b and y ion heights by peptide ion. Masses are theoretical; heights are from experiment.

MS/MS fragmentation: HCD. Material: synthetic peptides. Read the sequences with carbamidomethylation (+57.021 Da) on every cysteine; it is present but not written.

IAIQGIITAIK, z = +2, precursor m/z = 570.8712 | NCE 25
147.113 11 y1
185.128 86 b2
260.197 4 y2
273.186 1 y5 2+
298.213 30 b3
329.729 1 y6 2+
331.234 5 y3
422.269 17 y8 2+
426.271 15 b4
432.282 13 y4
478.811 100 y9 2+
483.293 6 b5
514.329 5 y10 2+
545.366 15 y5
596.377 4 b6
658.450 7 y6
709.461 2 b7
715.471 71 y7
810.508 1 b8
843.530 51 y8
881.545 2 b9
956.614 27 y9
994.630 1 b10
1027.651 14 y10

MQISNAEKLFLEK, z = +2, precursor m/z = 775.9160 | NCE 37
147.113 20 y1
260.106 100 b2
276.155 13 y2
373.190 10 b3
389.239 12 y3
389.247 12 y6 2+
536.308 17 y4
645.302 3 b6
646.366 3 y11 2+
649.392 12 y5
774.345 4 b7
777.487 9 y6
906.529 5 y7
977.567 5 y8
1015.524 6 b9
1091.609 6 y9
1178.642 20 y10
1291.726 10 y11

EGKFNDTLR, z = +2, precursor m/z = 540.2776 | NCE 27
175.119 17 y1
288.203 7 y2
315.166 6 b3
389.251 38 y3
447.246 45 y7 2+
462.235 11 b4
475.756 50 y8 2+
504.278 19 y4
576.278 2 b5
618.321 59 y5
691.305 9 b6
765.389 100 y6
893.484 4 y7
905.436 2 b8

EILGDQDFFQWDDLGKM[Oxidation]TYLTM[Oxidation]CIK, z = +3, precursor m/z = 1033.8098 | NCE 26
243.134 92 b2
356.218 19 b3
420.228 12 y3
528.266 12 b5
668.311 20 y5
689.332 28 y11 2+
745.874 17 y12 2+
781.395 11 y6
803.388 19 y13 2+
860.901 10 y14 2+
953.941 33 y15 2+
954.444 59 b16 2+
1017.970 36 y16 2+
1045.506 17 y8
1091.505 67 y17 2+
1165.039 48 y18 2+
1192.541 14 y9
1193.547 14 b10
1222.552 60 y19 2+
1286.581 25 y20 2+
1340.601 48 b22 2+
1372.606 100 y22 2+
1429.148 43 y23 2+

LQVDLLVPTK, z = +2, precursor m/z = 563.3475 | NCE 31
147.113 7 y1
242.150 50 b2
248.160 5 y2
341.218 9 b3
345.213 100 y3
442.776 1 y8 2+
444.282 26 y4
456.245 5 b4
557.366 17 y5
569.329 7 b5
670.450 16 y6
682.413 9 b6
781.482 3 b7
785.477 68 y7
884.545 37 y8

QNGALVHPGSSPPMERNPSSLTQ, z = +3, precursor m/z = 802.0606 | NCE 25
147.076 86 y1
243.109 16 b2
248.124 100 y2
632.325 12 y6
678.832 73 y12 2+
720.379 20 b7
842.902 33 y16 2+
911.431 13 y17 2+
935.455 7 b18 2+
960.965 14 y18 2+
1017.507 11 y19 2+
1022.487 19 b20 2+
1079.029 22 b21 2+
1081.537 32 y21 2+
1129.553 19 b22 2+
1138.558 16 y22 2+
1259.605 17 y11
1356.658 13 y12
1684.796 8 y16

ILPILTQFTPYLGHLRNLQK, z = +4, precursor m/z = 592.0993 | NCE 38
147.113 17 y1
227.175 34 b2
275.171 5 y2
324.228 29 b3
388.255 3 y3
437.312 7 b4
446.926 9 y11 3+
454.775 4 y7 2+
483.286 9 y8 2+
502.298 3 y4
539.828 22 y9 2+
550.396 4 b5
621.359 20 y10 2+
658.399 7 y5
669.886 100 y11 2+
720.410 16 y12 2+
771.484 10 y6
779.503 2 b7
793.944 9 y13 2+
857.973 2 y14 2+
908.542 13 y7
932.546 2 b16 2+
965.039 6 y16 2+
965.564 28 y8
1078.648 13 y9
1241.711 6 y10
1338.764 17 y11